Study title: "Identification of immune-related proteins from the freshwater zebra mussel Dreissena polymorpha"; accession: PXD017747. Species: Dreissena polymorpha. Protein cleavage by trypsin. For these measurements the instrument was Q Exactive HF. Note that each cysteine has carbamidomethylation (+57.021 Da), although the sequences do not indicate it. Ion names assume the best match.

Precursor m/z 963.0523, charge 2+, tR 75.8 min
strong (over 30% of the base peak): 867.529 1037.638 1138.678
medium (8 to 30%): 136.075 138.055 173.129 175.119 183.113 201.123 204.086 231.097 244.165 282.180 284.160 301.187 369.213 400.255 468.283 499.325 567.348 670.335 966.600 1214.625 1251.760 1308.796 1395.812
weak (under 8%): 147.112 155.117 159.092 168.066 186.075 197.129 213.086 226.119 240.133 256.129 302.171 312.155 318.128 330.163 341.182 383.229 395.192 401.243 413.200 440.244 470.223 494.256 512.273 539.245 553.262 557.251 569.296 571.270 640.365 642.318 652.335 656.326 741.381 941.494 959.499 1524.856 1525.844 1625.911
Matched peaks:
| m/z | ion |
|---|---|
| 147.112 | y1+ +K |
| 244.165 | y2+ +P |
| 301.187 | y3+ +G |
| 400.255 | y4+ +V |
| 499.325 | y5+ +V |
| 867.529 | y9+ |
| 966.600 | y10+ +V |
| 1037.638 | y11+ +A |
| 1138.678 | y12+ +T |
| 1251.760 | y13+ +L |
| 1308.796 | y14+ +G |
| 1395.812 | y15+ +S |
| 1524.856 | y16+ +E |
| 1625.911 | y17+ +T |
| 201.123 | b2+ +VT |
| 401.243 | b4+ +VT |
| 959.499 | b10+ |
| 1525.844 | b16+ |
| 284.160 | y3-NH3+ |
| 183.113 | b2-H2O+ |
| 282.180 | b3-H2O+ |
| 383.229 | b4-H2O+ |
| 512.273 | b5-H2O+ |
| 656.326 | b7-H2O+ |
| 941.494 | b10-H2O+ |
| 173.129 | a2+ |
| 197.129 | int. VP |
| 213.086 | int. TE-H2O |
| 231.097 | int. TE |
| 256.129 | int. PAS |
| 302.171 | int. TVT |
| 312.155 | int. VTE-H2O |
| 318.128 | int. TES |
| 330.163 | int. VTE |
| 369.213 | int. TAVP |
| 468.283 | int. PASIV |
| 567.348 | int. PASIVV |
Best candidate: VTVTESGLTAVPASIVVGPK
Match probability: 0.99
Mods: none; Calculated mass: 1924.0881 Da; Cleavages seen: 15 of 19; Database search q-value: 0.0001; Neutral mass: 1924.090 Da